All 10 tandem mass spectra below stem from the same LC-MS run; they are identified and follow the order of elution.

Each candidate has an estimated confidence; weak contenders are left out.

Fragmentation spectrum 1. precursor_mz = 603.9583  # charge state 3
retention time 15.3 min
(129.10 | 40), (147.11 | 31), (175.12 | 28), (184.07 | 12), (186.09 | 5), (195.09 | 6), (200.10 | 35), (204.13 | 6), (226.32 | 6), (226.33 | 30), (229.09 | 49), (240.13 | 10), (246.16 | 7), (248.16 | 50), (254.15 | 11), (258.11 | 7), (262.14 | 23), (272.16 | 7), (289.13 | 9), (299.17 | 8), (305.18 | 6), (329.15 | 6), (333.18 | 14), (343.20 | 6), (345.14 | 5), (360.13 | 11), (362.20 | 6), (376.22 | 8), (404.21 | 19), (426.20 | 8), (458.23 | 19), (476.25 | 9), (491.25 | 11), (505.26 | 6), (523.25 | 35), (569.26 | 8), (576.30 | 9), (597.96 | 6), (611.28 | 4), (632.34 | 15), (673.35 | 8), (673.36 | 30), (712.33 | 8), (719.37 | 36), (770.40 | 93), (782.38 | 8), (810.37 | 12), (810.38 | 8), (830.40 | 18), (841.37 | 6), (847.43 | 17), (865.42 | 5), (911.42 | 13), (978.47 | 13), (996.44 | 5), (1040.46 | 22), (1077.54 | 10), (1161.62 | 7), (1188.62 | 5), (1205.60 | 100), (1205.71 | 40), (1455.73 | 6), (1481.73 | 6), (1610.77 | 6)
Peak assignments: {"y8": 770.40, "y2": 248.16, "y1-H2O": 129.10, "b2": 200.10, "PPAAAD internal": 523.25, "y1": 147.11, "b9": 1040.46, "b8": 911.42, "b7": 810.37, "PAA internal": 240.13, "y6": 576.30, "a7": 782.38, "y7": 673.35, "b10^2": 569.26, "PAAAD internal": 426.20, "AAD internal": 258.11, "b3": 329.15, "y15": 1610.77, "y5": 505.26, "precursor-H2O^3": 597.96, "y14": 1481.73}
Best hit: AQEKSEHTEPPAAADTK
Assignment confidence: 0.99
Molecular formula: C75H120N22O30 | Calculated monoisotopic mass: 1808.8541 Da | Bonds covered: 10 of 16 | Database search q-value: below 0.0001 | Residues the ladder does not order: A1-Q2, K4-H7, A13-D15
Another precursor seems to contribute: NNMQSGVNNTK [z=2] - b2 229.09, b3 360.13, y3 362.20, y4 476.25, y6 632.34, y7 719.37, y8 847.43, y9 978.47

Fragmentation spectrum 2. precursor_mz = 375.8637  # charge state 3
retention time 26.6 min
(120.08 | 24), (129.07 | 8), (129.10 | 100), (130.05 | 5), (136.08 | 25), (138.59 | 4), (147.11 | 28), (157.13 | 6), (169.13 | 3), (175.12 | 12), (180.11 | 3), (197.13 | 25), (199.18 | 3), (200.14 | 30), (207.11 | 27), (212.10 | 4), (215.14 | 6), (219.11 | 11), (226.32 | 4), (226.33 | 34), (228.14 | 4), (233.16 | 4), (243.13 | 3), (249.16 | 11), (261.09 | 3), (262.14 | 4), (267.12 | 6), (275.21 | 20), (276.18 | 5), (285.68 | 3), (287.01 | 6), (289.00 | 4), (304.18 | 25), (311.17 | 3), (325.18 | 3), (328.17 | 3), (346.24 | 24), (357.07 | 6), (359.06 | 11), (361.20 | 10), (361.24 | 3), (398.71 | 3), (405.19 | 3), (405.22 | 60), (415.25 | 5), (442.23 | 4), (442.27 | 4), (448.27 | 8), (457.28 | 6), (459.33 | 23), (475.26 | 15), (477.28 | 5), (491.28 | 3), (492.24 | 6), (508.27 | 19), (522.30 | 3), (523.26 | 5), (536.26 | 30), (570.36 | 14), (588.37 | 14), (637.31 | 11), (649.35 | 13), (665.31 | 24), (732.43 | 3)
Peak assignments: {"y1-H2O": 129.10, "y1": 147.11, "imm. F": 120.08, "y6": 649.35, "a2": 215.14, "y8^2": 442.23, "y2": 262.14, "y4": 491.28, "b2": 243.13, "y7^2": 398.71, "y6^2": 325.18}
Best hit: EISFGTTKDK
Assignment confidence: 0.90
Molecular formula: C49H80N12O18 | Calculated monoisotopic mass: 1124.5714 Da | Bonds covered: 6 of 9 | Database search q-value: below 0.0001 | Residues the ladder does not order: E1-I2, G5-T6, T7-K8
Another precursor seems to contribute: RFTMELAKK [z=3] - y2 275.21, b2 304.18, y3 346.24, b3 405.22, y4 459.33, b4 536.26, y5 588.37, b5 665.31

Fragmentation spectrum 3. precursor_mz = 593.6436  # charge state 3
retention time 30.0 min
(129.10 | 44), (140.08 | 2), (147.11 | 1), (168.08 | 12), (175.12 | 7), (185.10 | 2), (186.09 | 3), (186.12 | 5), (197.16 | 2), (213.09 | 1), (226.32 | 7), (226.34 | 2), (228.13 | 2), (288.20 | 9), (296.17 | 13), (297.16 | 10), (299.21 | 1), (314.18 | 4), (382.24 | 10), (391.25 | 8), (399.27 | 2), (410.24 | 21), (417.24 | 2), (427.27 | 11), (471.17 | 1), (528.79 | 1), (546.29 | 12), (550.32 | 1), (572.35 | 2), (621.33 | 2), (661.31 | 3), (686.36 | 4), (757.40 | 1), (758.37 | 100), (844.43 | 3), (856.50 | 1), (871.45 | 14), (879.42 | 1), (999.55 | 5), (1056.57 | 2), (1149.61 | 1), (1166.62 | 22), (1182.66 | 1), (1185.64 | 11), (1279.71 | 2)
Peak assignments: {"y1-H2O": 129.10, "b2-H2O": 168.08, "b2": 186.09, "y13": 1279.71, "y5": 572.35, "y12": 1182.66, "y8": 856.50, "y1": 147.11}
Best hit: QGEQGPPGATGNIATRPK
Assignment confidence: 0.90
Molecular formula: C74H123N25O26 | Calculated monoisotopic mass: 1777.9071 Da | Bonds covered: 6 of 17 | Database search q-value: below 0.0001 | Residues the ladder does not order: Q1-G2, E3-G5, P7-T10, G11-I13, A14-P17

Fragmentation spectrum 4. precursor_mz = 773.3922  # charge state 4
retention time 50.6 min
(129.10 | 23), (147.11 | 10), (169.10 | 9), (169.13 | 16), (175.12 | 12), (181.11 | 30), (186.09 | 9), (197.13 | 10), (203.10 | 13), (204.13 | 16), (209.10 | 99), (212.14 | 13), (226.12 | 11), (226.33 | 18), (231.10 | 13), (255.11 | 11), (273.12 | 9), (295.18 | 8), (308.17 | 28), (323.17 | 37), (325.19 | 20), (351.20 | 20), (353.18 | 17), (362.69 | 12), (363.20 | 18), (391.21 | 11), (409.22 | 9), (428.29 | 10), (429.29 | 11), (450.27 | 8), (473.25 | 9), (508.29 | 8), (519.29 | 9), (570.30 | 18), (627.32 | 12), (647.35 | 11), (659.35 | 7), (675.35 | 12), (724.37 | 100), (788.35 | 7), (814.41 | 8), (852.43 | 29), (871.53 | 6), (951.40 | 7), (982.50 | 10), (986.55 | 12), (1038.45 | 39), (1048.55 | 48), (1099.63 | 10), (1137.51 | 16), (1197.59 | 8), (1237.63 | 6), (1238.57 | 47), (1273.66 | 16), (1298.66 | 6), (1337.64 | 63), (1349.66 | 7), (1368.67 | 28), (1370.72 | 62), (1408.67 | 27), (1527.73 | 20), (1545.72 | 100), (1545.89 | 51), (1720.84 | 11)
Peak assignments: {"y8": 724.37, "y14": 1370.72, "y11": 1048.55, "PPQ internal": 323.17, "y9": 852.43, "b14": 1368.67, "QPV internal": 325.19, "y6": 570.30, "PSPA internal": 353.18, "y13": 1273.66, "y7": 627.32, "y8^2": 362.69, "y1": 175.12, "b3-H2O": 255.11, "b18": 1720.84, "PPQPVQ internal": 647.35, "b10": 982.50, "b2": 186.09, "y5": 473.25, "PPQPV internal": 519.29, "b3": 273.12, "b8": 814.41, "b13": 1237.63}
Best hit: ANSVQASRPAPASMPSPAPPQPVQPGPPGGSR
Assignment confidence: 0.90
Molecular formula: C132H212N42O42S | Calculated monoisotopic mass: 3089.5465 Da | Bonds covered: 15 of 31 | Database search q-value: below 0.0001 | Residues the ladder does not order: A1-N2, V4-R8, P9-A10, P11-S13, P15-A18, P20-Q21, P22-V23, P28-S31

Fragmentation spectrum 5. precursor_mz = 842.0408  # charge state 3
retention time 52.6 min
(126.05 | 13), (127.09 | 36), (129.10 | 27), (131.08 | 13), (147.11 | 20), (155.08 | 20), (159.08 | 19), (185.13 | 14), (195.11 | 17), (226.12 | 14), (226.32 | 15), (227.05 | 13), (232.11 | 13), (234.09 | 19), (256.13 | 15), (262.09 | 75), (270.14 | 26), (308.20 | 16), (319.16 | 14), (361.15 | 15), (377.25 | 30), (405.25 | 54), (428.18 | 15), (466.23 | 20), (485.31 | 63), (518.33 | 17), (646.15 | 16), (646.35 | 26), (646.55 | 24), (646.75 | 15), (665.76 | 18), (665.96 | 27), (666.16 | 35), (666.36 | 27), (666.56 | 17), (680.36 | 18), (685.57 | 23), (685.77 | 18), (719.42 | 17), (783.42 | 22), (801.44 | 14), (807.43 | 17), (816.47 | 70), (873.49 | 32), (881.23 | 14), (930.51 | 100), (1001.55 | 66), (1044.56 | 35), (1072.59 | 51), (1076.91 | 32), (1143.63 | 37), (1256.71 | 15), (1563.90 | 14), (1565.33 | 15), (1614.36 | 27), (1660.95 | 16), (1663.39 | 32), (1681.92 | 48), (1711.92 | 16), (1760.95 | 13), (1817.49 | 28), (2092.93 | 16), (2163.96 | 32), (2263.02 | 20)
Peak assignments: {"b2": 262.09, "y19": 2163.96, "y1-H2O": 129.10, "y4": 466.23, "y20": 2263.02, "y1": 147.11, "a2": 234.09, "y6": 680.36, "y18": 2092.93, "b3": 361.15, "y3": 319.16}
Best hit: TC[Carbamidomethyl]VADENAENC[Carbamidomethyl]DKSIHTLFGDK
Assignment confidence: 0.90
Molecular formula: C103H162N30O40S2 | Calculated monoisotopic mass: 2523.1006 Da | Bonds covered: 7 of 21 | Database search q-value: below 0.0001 | Residues the ladder does not order: T1-C2, D5-H16, T17-L18, G20-D21

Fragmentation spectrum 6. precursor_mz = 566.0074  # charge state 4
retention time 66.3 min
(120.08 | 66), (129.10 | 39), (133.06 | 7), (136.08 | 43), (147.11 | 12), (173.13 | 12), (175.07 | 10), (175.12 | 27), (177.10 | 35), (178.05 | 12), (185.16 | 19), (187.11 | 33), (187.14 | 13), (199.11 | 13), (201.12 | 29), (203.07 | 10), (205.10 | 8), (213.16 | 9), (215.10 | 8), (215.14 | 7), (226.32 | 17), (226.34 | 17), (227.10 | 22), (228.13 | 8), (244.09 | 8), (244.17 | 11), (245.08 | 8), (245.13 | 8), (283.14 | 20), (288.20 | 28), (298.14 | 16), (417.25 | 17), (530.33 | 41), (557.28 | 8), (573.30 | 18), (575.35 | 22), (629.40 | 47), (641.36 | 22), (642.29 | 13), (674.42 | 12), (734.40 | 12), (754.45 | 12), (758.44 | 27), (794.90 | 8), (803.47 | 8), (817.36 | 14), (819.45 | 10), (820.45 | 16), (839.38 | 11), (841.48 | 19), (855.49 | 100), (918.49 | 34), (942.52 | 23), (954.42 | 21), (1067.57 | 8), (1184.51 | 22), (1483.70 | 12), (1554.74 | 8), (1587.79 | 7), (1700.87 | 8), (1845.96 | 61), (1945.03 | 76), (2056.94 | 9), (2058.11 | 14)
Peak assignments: {"imm. F": 120.08, "a2": 177.10, "y1": 175.12, "y10": 1184.51, "y8": 954.42, "y7": 817.36, "y11^2": 642.29, "y13": 1483.70, "y14": 1554.74, "b2": 205.10, "y5": 557.28}
Best hit: GFDQQMASLVTEHMESHGTR
Assignment confidence: 0.90
Molecular formula: C93H145N29O33S2 | Calculated monoisotopic mass: 2260.0001 Da | Bonds covered: 9 of 19 | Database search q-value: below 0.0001 | Residues the ladder does not order: G1-F2, D3-M6, S8-L9, T11-E12, M14-E15, S16-T19
Another precursor seems to contribute: AKLEQALSPEVLELR [z=3] - y2 288.20, y3 417.25, y4 530.33, y5 629.40, b6 641.36, b7 754.45, y6 758.44, b8 841.48, y7 855.49, y8 942.52, b10 1067.57

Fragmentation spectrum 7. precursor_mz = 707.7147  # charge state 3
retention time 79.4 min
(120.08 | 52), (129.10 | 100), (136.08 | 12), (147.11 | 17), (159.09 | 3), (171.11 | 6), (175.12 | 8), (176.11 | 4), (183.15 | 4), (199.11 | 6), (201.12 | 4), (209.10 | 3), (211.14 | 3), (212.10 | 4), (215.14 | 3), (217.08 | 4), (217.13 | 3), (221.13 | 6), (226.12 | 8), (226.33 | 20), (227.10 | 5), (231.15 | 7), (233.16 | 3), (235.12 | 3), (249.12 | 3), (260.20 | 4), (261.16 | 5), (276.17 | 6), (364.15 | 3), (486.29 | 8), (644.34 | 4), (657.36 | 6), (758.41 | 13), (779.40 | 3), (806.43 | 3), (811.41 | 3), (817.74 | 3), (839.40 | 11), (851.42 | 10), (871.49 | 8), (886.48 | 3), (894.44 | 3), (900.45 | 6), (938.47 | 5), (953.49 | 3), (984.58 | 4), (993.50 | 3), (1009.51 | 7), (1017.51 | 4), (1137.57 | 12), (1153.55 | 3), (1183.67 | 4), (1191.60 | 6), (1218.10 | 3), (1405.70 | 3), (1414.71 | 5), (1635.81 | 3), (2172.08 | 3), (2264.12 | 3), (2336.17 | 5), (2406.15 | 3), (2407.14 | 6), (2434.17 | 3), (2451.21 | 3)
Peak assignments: {"y1-H2O": 129.10, "imm. F": 120.08, "y1": 147.11, "y7": 758.41, "b10": 1137.57, "b7": 839.40, "y4": 486.29, "y8": 871.49, "b9": 1009.51, "a2": 171.11, "b2": 199.11, "y6": 657.36, "b8": 938.47, "y9": 984.58, "y2": 260.20, "y11": 1183.67, "a7": 811.41}
Best hit: TPFQVEHVAQLLTGNPELK
Assignment confidence: 0.99
Molecular formula: C96H153N25O29 | Calculated monoisotopic mass: 2120.1266 Da | Bonds covered: 11 of 18 | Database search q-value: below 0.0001 | Residues the ladder does not order: T1-P2, F3-H7, G14-N15, P16-E17

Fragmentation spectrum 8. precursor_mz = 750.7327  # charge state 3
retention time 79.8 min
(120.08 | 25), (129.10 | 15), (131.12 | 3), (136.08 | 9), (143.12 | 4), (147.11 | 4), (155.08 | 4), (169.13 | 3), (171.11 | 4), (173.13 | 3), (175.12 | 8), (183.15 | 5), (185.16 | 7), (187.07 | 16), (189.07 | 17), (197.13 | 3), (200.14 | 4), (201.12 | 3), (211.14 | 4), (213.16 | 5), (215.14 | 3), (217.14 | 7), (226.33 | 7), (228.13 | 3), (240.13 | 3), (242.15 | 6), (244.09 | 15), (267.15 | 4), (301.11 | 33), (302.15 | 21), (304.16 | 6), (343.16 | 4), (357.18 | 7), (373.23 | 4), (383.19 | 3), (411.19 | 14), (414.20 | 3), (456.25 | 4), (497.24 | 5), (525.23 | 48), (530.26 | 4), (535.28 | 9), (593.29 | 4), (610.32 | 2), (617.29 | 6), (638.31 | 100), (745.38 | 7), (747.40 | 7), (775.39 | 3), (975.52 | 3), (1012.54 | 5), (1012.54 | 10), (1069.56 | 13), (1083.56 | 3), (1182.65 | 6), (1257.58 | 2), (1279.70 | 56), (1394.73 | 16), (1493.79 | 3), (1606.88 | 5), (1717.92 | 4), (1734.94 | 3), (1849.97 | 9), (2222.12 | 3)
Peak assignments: {"y12": 1279.70, "b3": 302.15, "b2": 189.07, "y13": 1394.73, "y10": 1069.56, "y17": 1849.97, "y10^2": 535.28, "y1": 175.12, "DQL internal": 357.18, "y6": 745.38, "y14^2": 747.40, "y5": 617.29, "y2": 304.16, "y11": 1182.65, "y15": 1606.88, "y9": 1012.54, "LVDQ internal": 456.25, "y16-NH3": 1717.92, "y4": 530.26, "VDQ internal": 343.16, "DPLG internal": 383.19, "y14": 1493.79, "y16": 1734.94}
Best hit: MGLVDQLVDPLGPGIKSPEER
Assignment confidence: 0.99
Molecular formula: C98H164N26O32S | Calculated monoisotopic mass: 2249.1726 Da | Bonds covered: 16 of 20 | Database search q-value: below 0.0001 | Residues the ladder does not order: M1-G2, P13-I15, P18-E19

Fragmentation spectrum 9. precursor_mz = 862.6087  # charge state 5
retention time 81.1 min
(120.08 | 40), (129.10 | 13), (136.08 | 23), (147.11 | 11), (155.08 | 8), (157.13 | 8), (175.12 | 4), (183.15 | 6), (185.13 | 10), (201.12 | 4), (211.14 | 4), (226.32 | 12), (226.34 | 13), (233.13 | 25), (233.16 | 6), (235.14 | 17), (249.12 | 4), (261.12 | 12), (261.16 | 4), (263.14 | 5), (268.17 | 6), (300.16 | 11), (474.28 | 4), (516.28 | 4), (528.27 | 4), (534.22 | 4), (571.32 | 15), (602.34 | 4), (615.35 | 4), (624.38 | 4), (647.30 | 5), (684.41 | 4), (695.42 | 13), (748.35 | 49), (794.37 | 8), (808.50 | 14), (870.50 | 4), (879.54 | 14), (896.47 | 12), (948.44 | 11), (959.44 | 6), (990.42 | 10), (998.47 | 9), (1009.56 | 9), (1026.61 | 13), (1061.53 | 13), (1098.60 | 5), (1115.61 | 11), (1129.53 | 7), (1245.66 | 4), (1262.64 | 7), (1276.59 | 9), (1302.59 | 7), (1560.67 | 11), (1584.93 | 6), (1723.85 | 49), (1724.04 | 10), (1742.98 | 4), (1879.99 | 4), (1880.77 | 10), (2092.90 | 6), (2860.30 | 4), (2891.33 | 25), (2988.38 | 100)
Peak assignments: {"y26": 2988.38, "imm. F": 120.08, "y25": 2891.33, "imm. Y": 136.08, "b9": 1061.53, "y1-H2O": 129.10, "y7": 896.47, "b8": 948.44, "y1": 147.11, "y8": 1009.56, "b6": 794.37, "a2": 233.16, "PGI internal": 268.17, "b5": 647.30, "y4": 474.28, "b2": 261.16, "FQEE internal": 534.22, "y5": 602.34}
Best hit: LFQEEFPGIPYPPDAAVEC[Carbamidomethyl]HRGEC[Carbamidomethyl]QSEGVLFFQGNRK
Assignment confidence: 0.90
Molecular formula: C192H282N52O58S2 | Calculated monoisotopic mass: 4308.0157 Da | Bonds covered: 12 of 36 | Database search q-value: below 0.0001 | Residues the ladder does not order: L1-F2, Q3-E5, P7-G8, P10-Y11, P13-V29, G34-R36
Another precursor seems to contribute: LADIDKDGMLDDEEFALANHLIK [z=3] - b2 185.13, b3 300.16, y5 624.38, y6 695.42, y7 808.50, y8 879.54, b9 959.44, y9 1026.61, b12 1302.59, b14 1560.67

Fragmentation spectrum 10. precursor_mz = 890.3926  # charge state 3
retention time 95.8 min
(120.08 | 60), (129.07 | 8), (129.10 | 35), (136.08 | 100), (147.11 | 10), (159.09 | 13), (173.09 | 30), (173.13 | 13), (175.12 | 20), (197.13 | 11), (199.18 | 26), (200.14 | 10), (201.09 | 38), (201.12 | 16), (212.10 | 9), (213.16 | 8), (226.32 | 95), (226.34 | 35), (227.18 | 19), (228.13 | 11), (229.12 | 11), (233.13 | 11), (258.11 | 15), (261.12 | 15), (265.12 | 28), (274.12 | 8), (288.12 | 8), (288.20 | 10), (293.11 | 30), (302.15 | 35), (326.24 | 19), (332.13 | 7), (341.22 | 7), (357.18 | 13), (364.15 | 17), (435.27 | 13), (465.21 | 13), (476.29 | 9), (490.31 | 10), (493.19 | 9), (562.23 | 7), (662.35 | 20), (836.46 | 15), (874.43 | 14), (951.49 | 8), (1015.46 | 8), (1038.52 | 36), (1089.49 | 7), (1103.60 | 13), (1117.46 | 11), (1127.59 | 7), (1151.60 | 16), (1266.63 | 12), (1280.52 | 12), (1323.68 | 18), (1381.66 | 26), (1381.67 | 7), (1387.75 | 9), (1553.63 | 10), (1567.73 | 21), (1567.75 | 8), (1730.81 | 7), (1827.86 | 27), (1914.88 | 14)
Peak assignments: {"imm. Y": 136.08, "imm. F": 120.08, "b2": 201.09, "y9": 1038.52, "a2": 173.09, "EY internal": 293.11, "EY-CO internal": 265.12, "y15": 1827.86, "y12": 1381.66, "y13": 1567.73, "y1": 175.12, "b3": 364.15, "IS internal": 201.12, "y10": 1151.60, "PY internal": 261.12, "y7": 836.46, "y16": 1914.88, "y3": 435.27, "imm. W": 159.09, "IS-CO internal": 173.13, "y11": 1266.63, "PY-CO internal": 233.13, "DI internal": 229.12, "AK internal": 200.14, "y2": 288.20, "b4": 493.19, "y17^2": 1015.46, "y8": 951.49, "PYWD internal": 562.23, "y14": 1730.81}
Best hit: AEYEFDSPYWDDISDSAKDFIR
Assignment confidence: 0.99
Molecular formula: C121H165N27O42 | Calculated monoisotopic mass: 2668.1605 Da | Bonds covered: 17 of 21 | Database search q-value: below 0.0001 | Residues the ladder does not order: A1-E2, S16-D19

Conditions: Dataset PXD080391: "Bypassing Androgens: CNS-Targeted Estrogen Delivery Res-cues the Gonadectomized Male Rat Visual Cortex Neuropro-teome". The analysed material came from Rattus norvegicus. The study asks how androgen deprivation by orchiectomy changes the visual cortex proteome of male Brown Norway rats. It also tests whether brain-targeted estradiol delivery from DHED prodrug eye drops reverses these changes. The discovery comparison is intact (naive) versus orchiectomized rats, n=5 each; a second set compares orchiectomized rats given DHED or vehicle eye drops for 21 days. Sample details: strain: Brown Norway; material: visual cortex; treatment: orchiectomy. Protein cleavage by trypsin. MS used: Orbitrap Exploris 480.